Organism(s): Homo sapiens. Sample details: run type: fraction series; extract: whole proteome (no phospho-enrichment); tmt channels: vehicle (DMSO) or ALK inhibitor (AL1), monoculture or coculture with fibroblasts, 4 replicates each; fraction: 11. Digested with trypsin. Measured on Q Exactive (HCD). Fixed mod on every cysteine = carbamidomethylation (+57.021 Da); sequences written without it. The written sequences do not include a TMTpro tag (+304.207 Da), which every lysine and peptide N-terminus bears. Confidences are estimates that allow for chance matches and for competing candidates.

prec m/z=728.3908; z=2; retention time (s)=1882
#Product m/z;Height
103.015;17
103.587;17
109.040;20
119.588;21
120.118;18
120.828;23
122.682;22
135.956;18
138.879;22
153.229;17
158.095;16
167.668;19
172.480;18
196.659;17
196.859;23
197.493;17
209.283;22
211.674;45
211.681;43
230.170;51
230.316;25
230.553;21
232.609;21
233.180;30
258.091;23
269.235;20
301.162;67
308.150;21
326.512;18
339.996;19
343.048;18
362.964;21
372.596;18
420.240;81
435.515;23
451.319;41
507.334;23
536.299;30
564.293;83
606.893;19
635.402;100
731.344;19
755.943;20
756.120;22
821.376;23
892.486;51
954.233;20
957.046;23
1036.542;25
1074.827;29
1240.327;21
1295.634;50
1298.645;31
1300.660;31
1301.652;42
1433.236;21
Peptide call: DGSPCPSK - good, 90%
Monoisotopic mass: 1454.7685 Da; Species: Homo sapiens
Fragment ions: 420.240 b1, 451.319 y1, 536.299 a3, 564.293 b3, 635.402 y3, 821.376 b5, 892.486 y5, 1036.542 y7